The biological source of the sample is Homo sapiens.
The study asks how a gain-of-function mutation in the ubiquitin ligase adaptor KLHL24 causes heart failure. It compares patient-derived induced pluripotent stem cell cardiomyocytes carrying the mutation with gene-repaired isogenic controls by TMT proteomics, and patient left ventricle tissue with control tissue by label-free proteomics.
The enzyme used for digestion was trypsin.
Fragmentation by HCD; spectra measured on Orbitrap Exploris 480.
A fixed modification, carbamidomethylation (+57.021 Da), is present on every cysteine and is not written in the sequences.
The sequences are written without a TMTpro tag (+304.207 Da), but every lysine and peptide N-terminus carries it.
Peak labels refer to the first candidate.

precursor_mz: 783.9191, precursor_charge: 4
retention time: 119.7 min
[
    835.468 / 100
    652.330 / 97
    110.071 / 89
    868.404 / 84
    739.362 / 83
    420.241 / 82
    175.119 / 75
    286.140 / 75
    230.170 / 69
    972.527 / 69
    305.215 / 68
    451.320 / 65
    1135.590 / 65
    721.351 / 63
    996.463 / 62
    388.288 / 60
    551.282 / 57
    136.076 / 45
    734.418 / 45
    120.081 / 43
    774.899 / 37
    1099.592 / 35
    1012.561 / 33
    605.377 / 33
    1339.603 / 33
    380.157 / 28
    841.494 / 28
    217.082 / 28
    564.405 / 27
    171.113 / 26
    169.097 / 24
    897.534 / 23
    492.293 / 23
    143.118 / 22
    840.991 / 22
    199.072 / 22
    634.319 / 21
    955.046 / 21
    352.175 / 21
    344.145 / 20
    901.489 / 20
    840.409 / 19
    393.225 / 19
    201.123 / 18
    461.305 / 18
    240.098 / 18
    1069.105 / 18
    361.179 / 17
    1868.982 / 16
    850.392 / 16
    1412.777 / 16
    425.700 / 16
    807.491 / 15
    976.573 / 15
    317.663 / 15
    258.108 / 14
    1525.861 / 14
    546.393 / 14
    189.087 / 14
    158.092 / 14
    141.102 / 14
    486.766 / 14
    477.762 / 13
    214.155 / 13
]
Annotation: 175.119 y1 +R, 393.225 y3 +FA, 492.293 y4 +V, 605.377 y5 +I, 734.418 y6 +E, 835.468 y7 +T, 972.527 y8 +H, 486.766 y8^2, 1135.590 y9 +Y, 840.991 y11^2 +LK, 897.534 y12^2 +I, 955.046 y13^2 +D, 1012.561 y14^2 +D, 1069.105 y15^2 +L, 420.241 b1 +D, 551.282 b2 +M, 652.330 b3 +T, 739.362 b4 +S, 868.404 b5 +E, 996.463 b6 +Q, 1339.603 b9 +LDD, 158.092 y1-NH3, 477.762 y8-H2O^2, 634.319 b3-H2O, 721.351 b4-H2O, 850.392 b5-H2O, 840.409 a5, 189.087 int(TS), 199.072 int(SE-H2O), 217.082 int(SE), 240.098 int(EQ-H2O), 258.108 int(EQ), 344.145 int(LDD), 546.393 int(LK), 110.071 H immonium, 120.081 F immonium, 136.076 Y immonium, 305.215 tag ion, 841.494 y11^2 iso1
Leading candidate: DMTSEQLDDILKYHTEIVFAR
ID confidence: 99%
PTMs: only the fixed ones | Formula: C127[13C]14H224N30[15N]4O43S | Precursor mass error: +0.5 ppm | Precursor neutral mass: 3131.647 Da | Order not shown by the fragments: L11-K12, F19-A20